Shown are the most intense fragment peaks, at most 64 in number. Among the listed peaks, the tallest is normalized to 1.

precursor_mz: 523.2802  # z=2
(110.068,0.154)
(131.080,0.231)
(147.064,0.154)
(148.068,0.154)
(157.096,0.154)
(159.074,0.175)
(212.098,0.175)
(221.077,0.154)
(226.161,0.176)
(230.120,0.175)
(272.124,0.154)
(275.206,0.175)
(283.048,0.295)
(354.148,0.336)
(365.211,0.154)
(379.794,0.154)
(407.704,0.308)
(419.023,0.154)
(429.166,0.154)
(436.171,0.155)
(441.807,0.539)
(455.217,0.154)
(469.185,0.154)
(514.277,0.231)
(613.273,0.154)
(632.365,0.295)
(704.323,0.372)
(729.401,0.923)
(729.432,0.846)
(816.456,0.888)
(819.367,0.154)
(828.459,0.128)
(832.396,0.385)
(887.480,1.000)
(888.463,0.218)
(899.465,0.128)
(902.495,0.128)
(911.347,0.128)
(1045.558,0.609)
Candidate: ASASPEDIKK
Estimated confidence: 98%
Intensity explained: 36%
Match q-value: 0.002
From protein: DNAJB8 isoform 1 (DNAJB8, A0A6D2WPZ5)
Measured neutral mass: 1044.546 Da
Termini: one end was not made by the enzyme
Stretches of unproven order: A1-S2, E6-I8
Peak annotations: 275.206: y2+ +KK, 632.365: y5+ +EDI, 729.401: y6+ +P, 365.211: y6++, 816.456: y7+ +S, 887.480: y8+ +A, 159.074: b2+ +AS, 131.080: a2+, 514.277: parent-H2O++

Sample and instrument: The study covers Pan troglodytes and Pongo pygmaeus. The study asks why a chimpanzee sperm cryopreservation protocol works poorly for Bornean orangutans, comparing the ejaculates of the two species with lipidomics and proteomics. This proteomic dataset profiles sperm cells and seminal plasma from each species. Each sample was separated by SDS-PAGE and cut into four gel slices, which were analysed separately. Sample conditions: material: sperm cells. Enzyme: trypsin. MS instrument: Orbitrap Fusion.